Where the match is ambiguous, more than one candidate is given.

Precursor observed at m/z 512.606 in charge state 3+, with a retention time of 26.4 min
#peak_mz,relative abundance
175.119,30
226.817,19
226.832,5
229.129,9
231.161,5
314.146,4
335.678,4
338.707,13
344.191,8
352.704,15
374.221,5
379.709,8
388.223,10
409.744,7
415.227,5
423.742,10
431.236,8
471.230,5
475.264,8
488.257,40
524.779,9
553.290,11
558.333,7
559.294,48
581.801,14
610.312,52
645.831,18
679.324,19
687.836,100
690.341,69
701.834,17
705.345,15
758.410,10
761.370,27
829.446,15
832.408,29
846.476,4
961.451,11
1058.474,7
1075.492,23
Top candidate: (+304.21)-RNEAAMAGGGAAR
Posterior probability: 0.99
Alternatives: -
Elemental formula: C55[13C]7H107N21[15N]2O20S | Monoisotopic mass: 1534.7959 Da | Explained intensity: 70% | Bond coverage: 12 of 12 | Protein's organism: Bdellovibrio bacteriovorus | Stretches of unproven order: none
What each peak is: {"175.119": "y1", "229.129": "y2-NH3", "231.161": "b1++", "344.191": "b3-NH3++", "352.704": "b3++", "379.709": "b4-NH3++", "388.223": "b4++", "415.227": "b5-NH3++", "423.742": "b5++", "431.236": "y5", "471.230": "y6-NH3", "488.257": "y6", "524.779": "b7++", "553.290": "b8++", "558.333": "b2-NH3", "559.294": "y7", "581.801": "b9++", "610.312": "b10++", "645.831": "b11++", "690.341": "y8", "758.410": "b4-NH3", "761.370": "y9", "829.446": "b5-NH3", "832.408": "y10", "846.476": "b5", "961.451": "y11", "1058.474": "y12-NH3", "1075.492": "y12"}

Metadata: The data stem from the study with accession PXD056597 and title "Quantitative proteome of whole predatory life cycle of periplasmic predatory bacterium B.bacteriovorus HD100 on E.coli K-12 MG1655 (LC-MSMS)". The sample was obtained from Bdellovibrio bacteriovorus HD100. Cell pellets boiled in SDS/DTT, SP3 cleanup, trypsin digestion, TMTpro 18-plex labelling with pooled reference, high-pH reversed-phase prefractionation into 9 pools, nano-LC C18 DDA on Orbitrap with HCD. Sample details: strain: HD100 and K-12 MG1655; material: cell pellet; genotype: wild type; medium: Ca/HEPES buffer. Protein cleavage by trypsin. Mass spectrometer used: Orbitrap Fusion Lumos.